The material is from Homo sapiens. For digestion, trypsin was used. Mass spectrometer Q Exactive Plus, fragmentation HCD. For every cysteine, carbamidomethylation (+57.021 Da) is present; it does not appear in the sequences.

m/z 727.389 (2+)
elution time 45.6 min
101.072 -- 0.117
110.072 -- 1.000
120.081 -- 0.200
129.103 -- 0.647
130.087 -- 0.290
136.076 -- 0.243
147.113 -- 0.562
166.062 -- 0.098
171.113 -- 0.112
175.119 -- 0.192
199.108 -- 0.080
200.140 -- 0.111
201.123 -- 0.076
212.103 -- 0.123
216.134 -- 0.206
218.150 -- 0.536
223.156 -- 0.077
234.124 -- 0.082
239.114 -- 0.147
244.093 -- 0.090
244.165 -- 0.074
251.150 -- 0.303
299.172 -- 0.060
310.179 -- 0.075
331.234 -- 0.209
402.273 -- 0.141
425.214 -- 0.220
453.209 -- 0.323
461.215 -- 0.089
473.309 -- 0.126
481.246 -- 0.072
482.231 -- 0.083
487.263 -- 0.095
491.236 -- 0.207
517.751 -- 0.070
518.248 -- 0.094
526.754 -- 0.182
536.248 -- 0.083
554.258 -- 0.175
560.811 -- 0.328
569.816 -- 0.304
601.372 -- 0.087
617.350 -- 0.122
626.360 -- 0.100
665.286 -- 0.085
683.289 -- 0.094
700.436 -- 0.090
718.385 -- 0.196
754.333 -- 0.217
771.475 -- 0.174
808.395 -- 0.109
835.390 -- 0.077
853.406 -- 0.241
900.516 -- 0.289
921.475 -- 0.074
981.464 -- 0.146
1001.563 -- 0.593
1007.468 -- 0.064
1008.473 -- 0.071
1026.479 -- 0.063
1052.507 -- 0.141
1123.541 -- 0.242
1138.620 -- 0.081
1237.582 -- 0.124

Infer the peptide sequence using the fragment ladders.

The precursor ion (m/z 727.389, charge 2+) has a neutral mass of 1452.763 Da.

y-ion ladder, read starting at the C-terminus, from H2O plus a proton (19.018):
y1 147.113: +128.095 = K
y2 218.150: +71.037 = A
y3 331.234: +113.084 = L/I
y4 402.273: +71.039 = A
y5 473.309: +71.036 = A
y6 601.372: +128.063 = Q
y7 700.436: +99.064 = V
y8 771.475: +71.039 = A
y9 900.516: +129.041 = E
y10 1001.563: +101.047 = T
y11 1138.620: +137.057 = H
Whole peptide (MH+) minus the last y ion: 315.15 = a stretch of undetermined residues

b series | from N-terminus | start H+ (1.007):
b ion 453.209: +452.202 = a stretch of undetermined residues
b ion 554.258: +101.049 = T
b ion 754.333: +200.075 = a gap (could be A + E, in either order)
b ion 853.406: +99.073 = V
b ion 981.464: +128.058 = Q
b ion 1052.507: +71.043 = A
b ion 1123.541: +71.034 = A
From the last b ion to the whole peptide (MH+ - H2O): 312.22 = maybe R + R

So far the sequence reads <315.15>HTEAVQAALAK, with masses in place of the unread parts. Each L may be isoleucine.

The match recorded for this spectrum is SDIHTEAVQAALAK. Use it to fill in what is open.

SDI weighs 315.143, for the gap of 315.15.
Total: 1452.757 Da calculated, 1452.763 Da from the precursor.

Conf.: 0.99
Fragment matches:
imm Q 101.072
imm H 110.072
y1-18 129.103
y1-17 130.087
y1 147.113
internal AV 171.113
y2-18 200.140
y2-17 201.123
y2 218.150
internal IH-28 223.156
internal HT 239.114
internal IH 251.150
internal AVQ 299.172
y3 331.234
y4 402.273
a4 425.214
b4 453.209
y5 473.309
b9-18^2 482.231
b9^2 491.236
b10-18^2 517.751
b10^2 526.754
b5-18 536.248
b5 554.258
y11-18^2 560.811
y11^2 569.816
y6 601.372
y12-18^2 617.350
y12^2 626.360
b6-18 665.286
y7 700.436
prec-18^2 718.385
b7 754.333
y8 771.475
b8-18 835.390
b8 853.406
y9 900.516
b9 981.464
y10 1001.563
b10 1052.507
b11 1123.541
y11 1138.620